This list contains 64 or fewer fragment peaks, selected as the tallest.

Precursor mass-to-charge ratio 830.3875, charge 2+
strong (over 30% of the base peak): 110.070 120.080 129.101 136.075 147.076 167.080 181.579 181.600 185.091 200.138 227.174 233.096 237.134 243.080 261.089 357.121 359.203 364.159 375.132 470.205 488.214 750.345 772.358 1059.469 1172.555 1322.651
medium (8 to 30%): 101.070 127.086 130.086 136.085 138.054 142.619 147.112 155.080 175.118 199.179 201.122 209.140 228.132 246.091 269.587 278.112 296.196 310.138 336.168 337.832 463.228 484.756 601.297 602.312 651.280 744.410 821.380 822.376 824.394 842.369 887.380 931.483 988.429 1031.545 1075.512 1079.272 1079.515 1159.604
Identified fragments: {"101.070": "imm(Q)", "110.070": "imm(H)", "136.075": "imm(Y)", "147.076": "y1", "199.179": "LI-CO internal", "200.138": "NL-CO internal", "209.140": "HV-CO internal", "227.174": "LI internal", "228.132": "NL internal", "233.096": "a2", "237.134": "HV internal", "243.080": "b2-H2O", "246.091": "MN internal", "261.089": "b2", "310.138": "y2", "357.121": "b3-H2O", "364.159": "PEH internal", "375.132": "b3", "463.228": "PEHV internal", "470.205": "b4-H2O", "488.214": "b4", "601.297": "b5", "772.358": "y6", "821.380": "parent-H2O(2+)", "887.380": "y7", "988.429": "y8", "1059.469": "y9", "1172.555": "y10"}
Potential peptides:
* EMNLIATDPEHVYQ (0.99)
Elemental formula: C72H110N18O25S
Theoretical neutral mass: 1658.7610 Da
Mass error: -0.3 ppm
Bonds covered: 9 of 13
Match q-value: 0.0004
Measured neutral mass: 1658.760 Da

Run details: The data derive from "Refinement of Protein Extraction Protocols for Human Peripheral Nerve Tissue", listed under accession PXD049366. The sample is from Homo sapiens. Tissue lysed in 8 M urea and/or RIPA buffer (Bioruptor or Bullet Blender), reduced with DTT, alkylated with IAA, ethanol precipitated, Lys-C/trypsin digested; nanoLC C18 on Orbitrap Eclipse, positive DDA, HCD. Sample conditions: material: sural nerve tissue, fresh frozen; extract: RIPA buffer then 8 M urea, Bullet Blender; dose: 10000 µg tissue. The proteins had been digested by trypsin. The instrument was Orbitrap Eclipse, and the fragmentation method was HCD.